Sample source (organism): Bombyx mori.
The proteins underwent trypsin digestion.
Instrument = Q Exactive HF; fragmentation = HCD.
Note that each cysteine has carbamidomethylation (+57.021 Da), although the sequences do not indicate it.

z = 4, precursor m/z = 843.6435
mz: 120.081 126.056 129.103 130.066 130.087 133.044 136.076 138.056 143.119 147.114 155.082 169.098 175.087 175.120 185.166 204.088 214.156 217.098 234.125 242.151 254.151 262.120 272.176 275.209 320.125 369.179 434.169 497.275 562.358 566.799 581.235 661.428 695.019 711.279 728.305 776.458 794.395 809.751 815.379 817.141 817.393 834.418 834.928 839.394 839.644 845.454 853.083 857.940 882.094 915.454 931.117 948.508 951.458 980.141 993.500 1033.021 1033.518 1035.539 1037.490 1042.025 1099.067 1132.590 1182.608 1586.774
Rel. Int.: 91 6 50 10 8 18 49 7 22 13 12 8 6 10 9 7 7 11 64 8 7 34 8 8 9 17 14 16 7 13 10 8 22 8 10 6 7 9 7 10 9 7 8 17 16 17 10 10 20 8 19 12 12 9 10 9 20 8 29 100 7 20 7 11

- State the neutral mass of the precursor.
  By the relation M = (m/z − 1.00728) × 4, M is 3370.545 Da.

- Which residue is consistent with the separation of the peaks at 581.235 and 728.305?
  That is a gap of 147.070, so it matches phenylalanine (F) (residue mass 147.068).

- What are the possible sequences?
  1. NFGDFFSGGSCLPGVDKPENNPSGDDVSSLKK, 0.99

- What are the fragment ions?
    120.081 imm(F)
  129.103 y1-H2O
  130.087 y1-NH3
  133.044 imm(C(cam))
  147.114 y1
  155.082 PG internal
  234.125 a2
  254.151 PGV internal
  262.120 b2
  275.209 y2
  320.125 FGD internal
  369.179 PGVD internal
  434.169 b4
  497.275 PGVDK internal
  562.358 y5
  566.799 y11++
  581.235 b5
  661.428 y6
  695.019 y20+++
  711.279 b6-NH3
  728.305 b6
  776.458 y7
  839.394 precursor-NH3++++
  839.644 precursor-NH3++++ 13C
  853.083 y25+++
  857.940 y16++
  882.094 y26+++
  915.454 y17++
  931.117 y27+++
  948.508 y9
  980.141 y28+++
  993.500 y19++
  1033.021 y20-H2O++
  1033.518 y20-NH3++
  1035.539 y10
  1037.490 y30+++
  1042.025 y20++
  1132.590 y11
  1586.774 y15